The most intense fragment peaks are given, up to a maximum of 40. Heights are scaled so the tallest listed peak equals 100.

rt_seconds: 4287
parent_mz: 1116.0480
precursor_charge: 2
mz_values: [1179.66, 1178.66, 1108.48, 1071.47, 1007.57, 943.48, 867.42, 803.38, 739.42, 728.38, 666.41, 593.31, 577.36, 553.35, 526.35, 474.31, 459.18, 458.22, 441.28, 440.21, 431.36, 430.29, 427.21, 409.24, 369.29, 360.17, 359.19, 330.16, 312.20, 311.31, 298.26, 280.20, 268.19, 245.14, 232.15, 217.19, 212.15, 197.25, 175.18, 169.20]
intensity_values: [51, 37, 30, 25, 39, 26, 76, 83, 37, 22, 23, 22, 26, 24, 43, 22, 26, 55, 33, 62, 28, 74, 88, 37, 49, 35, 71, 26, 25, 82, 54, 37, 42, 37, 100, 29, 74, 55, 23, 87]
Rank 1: FPNVYGIDM(ox)PTANELIAHGR 99%
Mods: oxidation on M9; Matched intensity: 33%; Observed mass: 2230.081 Da; Order taken from the database: F1-P2, Y5-M9, P10-E14
Interpreted peaks:
175.18: y1
217.19: a2
232.15: y2
245.14: b2
359.19: b3
369.29: y3
430.29: a4
440.21: y4
458.22: b4
553.35: y5
593.31: a5
666.41: y6
1178.66: y11

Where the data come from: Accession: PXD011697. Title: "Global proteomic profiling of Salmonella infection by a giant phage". Sample conditions: organism: Salmonella enterica serovar Typhimurium; material: cells; medium: M9CA medium with glucose. Proteolytic enzyme: trypsin. MS/MS acquired on Orbitrap Fusion Lumos. Expect fragment mass errors of up to 0.5 m/z.